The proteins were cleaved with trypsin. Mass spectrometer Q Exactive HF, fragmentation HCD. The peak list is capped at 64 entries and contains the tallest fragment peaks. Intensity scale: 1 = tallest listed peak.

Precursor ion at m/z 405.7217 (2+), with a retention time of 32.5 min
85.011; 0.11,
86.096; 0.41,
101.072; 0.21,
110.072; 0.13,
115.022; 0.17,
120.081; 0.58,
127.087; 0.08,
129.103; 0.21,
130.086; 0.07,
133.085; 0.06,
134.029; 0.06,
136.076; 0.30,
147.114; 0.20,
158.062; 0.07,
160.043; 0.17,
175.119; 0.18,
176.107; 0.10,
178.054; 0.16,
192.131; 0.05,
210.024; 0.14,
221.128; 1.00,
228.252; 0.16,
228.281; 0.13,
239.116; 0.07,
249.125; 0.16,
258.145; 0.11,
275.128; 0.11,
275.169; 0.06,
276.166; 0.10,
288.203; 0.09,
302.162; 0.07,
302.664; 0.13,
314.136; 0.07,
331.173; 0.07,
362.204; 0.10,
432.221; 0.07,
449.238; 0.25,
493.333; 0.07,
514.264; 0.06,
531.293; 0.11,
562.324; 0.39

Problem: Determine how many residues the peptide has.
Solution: Residues: 7.

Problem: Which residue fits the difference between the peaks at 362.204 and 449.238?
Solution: The gap amounts to 87.034; the matching residue is serine (S) at residue mass 87.032.

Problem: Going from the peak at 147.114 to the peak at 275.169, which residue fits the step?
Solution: The gap amounts to 128.055; the matching residue is glutamine (Q) at residue mass 128.059.

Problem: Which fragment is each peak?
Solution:
* 147.114 = y1
* 275.169 = y2
* 562.324 = y5
* 249.125 = b2
* 362.204 = b3
* 449.238 = b4
* 129.103 = y1-H2O
* 130.086 = y1-NH3
* 258.145 = y2-NH3
* 221.128 = a2
* 86.096 = Imm-L/I
* 101.072 = Imm-Q
* 120.081 = Imm-F

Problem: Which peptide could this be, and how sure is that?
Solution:
1. TFLSSQK, confident